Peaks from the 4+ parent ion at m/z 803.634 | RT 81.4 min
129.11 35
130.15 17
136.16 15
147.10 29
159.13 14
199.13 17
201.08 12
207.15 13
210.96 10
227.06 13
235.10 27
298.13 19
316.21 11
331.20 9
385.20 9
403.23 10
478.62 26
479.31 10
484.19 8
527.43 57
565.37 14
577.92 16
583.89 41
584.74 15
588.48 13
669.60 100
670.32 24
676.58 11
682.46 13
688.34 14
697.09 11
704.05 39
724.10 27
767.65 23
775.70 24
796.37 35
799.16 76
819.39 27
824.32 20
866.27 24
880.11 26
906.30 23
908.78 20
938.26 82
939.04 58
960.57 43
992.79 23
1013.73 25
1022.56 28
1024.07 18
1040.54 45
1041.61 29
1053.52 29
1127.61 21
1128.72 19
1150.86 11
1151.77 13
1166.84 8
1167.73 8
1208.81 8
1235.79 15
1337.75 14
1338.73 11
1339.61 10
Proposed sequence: FSVCVLGDQQHCDEAKAVDIPHMDIEALK
Conf.: 90%
Modifications: none; Formula: C138H219N37O45S3; Calculated mass: 3210.5148 Da; Matched intensity: 31%; Source protein: Ribosomal protein (Rpl10a, Q5XJF6); Species: Mus musculus; Precursor neutral mass: 3210.507 Da
Fragment assignments: 147.10: y1 +K | 331.20: y3 +AL | 688.34: y6 +DIE | 819.39: y7 +M | 1053.52: y9 +PH | 1166.84: y10 +I | 583.89: y10^2+ | 960.57: y26^3+ | 235.10: b2 +FS | 129.11: y1-18 | 670.32: y6-18 | 316.21: b3-18 | 207.15: a2 | 527.43: y14^3+ or y9^2+ | 1022.56: b28^3+ or y28^3+ | 799.16: p-18^4+

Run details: Derived from Mus musculus. The sample: strain: Swiss; material: brain synaptic membrane fraction; time: postnatal day 15. Proteolysis was carried out with trypsin. Peptides were fragmented with HCD and the spectra were recorded on Orbitrap Fusion. MS2 resolution: low (0.5 m/z tolerance).